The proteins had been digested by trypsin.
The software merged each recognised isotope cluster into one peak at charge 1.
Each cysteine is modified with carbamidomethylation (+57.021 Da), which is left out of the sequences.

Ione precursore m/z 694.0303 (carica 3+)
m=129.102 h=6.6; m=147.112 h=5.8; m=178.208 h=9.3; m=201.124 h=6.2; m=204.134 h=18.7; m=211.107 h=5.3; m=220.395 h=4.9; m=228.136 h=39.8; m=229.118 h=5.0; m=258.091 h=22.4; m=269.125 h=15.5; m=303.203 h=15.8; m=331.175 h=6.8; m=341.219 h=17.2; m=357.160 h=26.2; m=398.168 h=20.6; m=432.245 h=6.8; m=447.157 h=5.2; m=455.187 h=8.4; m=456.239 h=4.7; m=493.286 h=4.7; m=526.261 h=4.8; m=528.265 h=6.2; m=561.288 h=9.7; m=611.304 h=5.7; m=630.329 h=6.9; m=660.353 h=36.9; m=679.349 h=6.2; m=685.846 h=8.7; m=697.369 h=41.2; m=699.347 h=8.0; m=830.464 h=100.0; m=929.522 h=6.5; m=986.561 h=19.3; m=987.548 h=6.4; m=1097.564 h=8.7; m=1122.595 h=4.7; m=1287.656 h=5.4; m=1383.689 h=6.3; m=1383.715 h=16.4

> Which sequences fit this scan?
VQLPCVPGNEGVGIVEEVGK (99%)

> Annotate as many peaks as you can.
y8 830.464, b6 697.369, b2 228.136, y6 660.353, int. PCV 357.160, int. PC 258.091, int. PGNE 398.168, y10 986.561, y2 204.134, b3 341.219, y14 1383.715, y3 303.203, int. PGN 269.125, y5 561.288, int. PGNEG 455.187, y4 432.245, y1-H2O 129.102, y9 929.522, b6-H2O 679.349, int. VE-CO 201.124, y1 147.112, b2-NH3 211.107, int. VE 229.118

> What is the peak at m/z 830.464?
You are looking at y8 at m/z 830.464, which corresponds to the last 8 residues (GIVEEVGK), charge 1+.

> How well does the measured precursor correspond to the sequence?
The error is +1.0 ppm relative to the theoretical m/z of 694.0296.

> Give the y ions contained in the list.
y1, y2, y3, y4, y5, y6, y8, y9, y10 and y14.